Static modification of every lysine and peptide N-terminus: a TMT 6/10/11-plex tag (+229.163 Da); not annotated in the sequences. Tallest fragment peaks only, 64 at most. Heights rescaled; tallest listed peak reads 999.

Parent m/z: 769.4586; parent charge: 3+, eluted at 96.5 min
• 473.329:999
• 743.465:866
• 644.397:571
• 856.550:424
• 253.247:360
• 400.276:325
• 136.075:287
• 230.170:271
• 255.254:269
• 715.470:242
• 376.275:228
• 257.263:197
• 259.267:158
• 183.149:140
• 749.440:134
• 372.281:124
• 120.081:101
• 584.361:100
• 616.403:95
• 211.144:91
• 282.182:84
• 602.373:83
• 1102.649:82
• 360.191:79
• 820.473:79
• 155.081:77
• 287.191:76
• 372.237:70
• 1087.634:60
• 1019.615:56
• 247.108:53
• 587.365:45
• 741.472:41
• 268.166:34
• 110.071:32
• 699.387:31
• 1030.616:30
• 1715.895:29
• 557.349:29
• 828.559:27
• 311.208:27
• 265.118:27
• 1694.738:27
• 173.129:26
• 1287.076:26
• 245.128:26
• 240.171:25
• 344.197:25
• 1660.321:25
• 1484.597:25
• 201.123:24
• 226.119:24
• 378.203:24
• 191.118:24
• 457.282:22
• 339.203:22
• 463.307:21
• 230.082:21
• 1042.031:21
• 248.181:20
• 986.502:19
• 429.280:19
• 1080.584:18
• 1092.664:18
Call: GLPFVLYTVGPLAFEPK [99%]
Elemental formula: C108[13C]8H178N20[15N]2O26
Cleavages seen: 13 of 16
Source protein: Uncharacterized protein (KIW84_072957, A0A9D4VPY6)
Location: 301-317
Measured neutral mass: 2305.354 Da
Ions assigned:
• 473.329:999 "y2"
• 743.465:866 "b5"
• 644.397:571 "b4"
• 856.550:424 "b6"
• 253.247:360 "none"
• 400.276:325 "b2"
• 136.075:287 "Y immonium"
• 230.170:271 "whole tag"
• 255.254:269 "none"
• 715.470:242 "a5"
• 376.275:228 "y1"
• 257.263:197 "none"
• 259.267:158 "none"
• 183.149:140 "internal-LP-CO"
• 749.440:134 "y4"
• 372.281:124 "a2"
• 120.081:101 "F immonium"
• 584.361:100 "y3-H2O"
• 616.403:95 "a4"
• 211.144:91 "internal-LP"
• 282.182:84 "internal-PLA"
• 602.373:83 "y3"
• 1102.649:82 "b8-H2O"
• 360.191:79 "internal-LYT-H2O"
• 820.473:79 "y5"
• 155.081:77 "internal-GP"
• 287.191:76 "b1"
• 372.237:70 "none"
• 1087.634:60 "y8"
• 1019.615:56 "b7"
• 247.108:53 "internal-YT-H2O"
• 587.365:45 "none"
• 741.472:41 "none"
• 268.166:34 "internal-GPL"
• 110.071:32 "none"
• 699.387:31 "none"
• 1030.616:30 "y7"
• 1715.895:29 "none"
• 557.349:29 "none"
• 828.559:27 "a6"
• 311.208:27 "none"
• 265.118:27 "internal-YT"
• 1694.738:27 "none"
• 173.129:26 "internal-TV-CO"
• 1287.076:26 "none"
• 245.128:26 "internal-PF"
• 240.171:25 "none"
• 344.197:25 "internal-PFV"
• 1660.321:25 "none"
• 1484.597:25 "none"
• 201.123:24 "internal-TV"
• 226.119:24 "none"
• 378.203:24 "internal-LYT"
• 191.118:24 "none"
• 457.282:22 "internal-LPFV"
• 339.203:22 "internal-GPLA"
• 463.307:21 "none"
• 230.082:21 "none"
• 1042.031:21 "none"
• 248.181:20 "none"
• 986.502:19 "none"
• 429.280:19 "none"
• 1080.584:18 "none"
• 1092.664:18 "none"

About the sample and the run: organism=Lathyrus oleraceus subsp. oleraceus. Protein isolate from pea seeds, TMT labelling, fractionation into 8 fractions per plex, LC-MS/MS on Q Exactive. Conditions of this sample: material: seed protein isolate. The peptides result from digestion with trypsin. Recorded on Q Exactive.